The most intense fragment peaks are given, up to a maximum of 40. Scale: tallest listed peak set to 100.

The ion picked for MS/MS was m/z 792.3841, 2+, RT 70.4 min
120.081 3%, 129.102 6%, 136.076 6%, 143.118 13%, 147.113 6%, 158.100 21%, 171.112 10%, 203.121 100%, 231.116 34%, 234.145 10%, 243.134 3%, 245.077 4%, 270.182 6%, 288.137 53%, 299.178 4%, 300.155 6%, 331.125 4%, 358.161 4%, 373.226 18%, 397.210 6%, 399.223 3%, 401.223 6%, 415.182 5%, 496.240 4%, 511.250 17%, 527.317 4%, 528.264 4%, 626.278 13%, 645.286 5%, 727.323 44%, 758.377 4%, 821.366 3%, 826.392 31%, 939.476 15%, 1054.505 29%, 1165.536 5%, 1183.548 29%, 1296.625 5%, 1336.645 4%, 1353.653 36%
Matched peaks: y1-H2O (129.102); Y immonium (136.076); internal-GL-CO (143.118); y1 (147.113); internal-GL (171.112); a2 (203.121); b2 (231.116); y2 (234.145); internal-LE (243.134); internal-ED (245.077); internal-VGL (270.182); b3 (288.137); internal-GLE (300.155); internal-TDN (331.125); internal-LED (358.161); a4 (373.226); y3 (397.210); internal-VGLE (399.223); b4 (401.223); internal-GLED (415.182); y4 (511.250); y5 (626.278); b6 (645.286); y6 (727.323); b7 (758.377); y7 (826.392); y8 (939.476); y9 (1054.505); y10-H2O (1165.536); y10 (1183.548); y11 (1296.625); y12 (1353.653)
Leading candidate: MVGLEDLVTDNYSK
Match probability: 99%
PTMs: none
Calculated monoisotopic mass: 1582.7549 Da
Precursor error: -0.8 ppm
Matched intensity: 92%
Backbone bonds with an ion: 12 of 13
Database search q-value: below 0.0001
Stretches of unproven order: M1-V2

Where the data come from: Biological source: Bos taurus. Sample details: strain: German Holstein; material: kidney cortex and medulla; medium: total mixed ration, 15% crude protein. Digestion enzyme: trypsin. Source instrument: Q Exactive HF.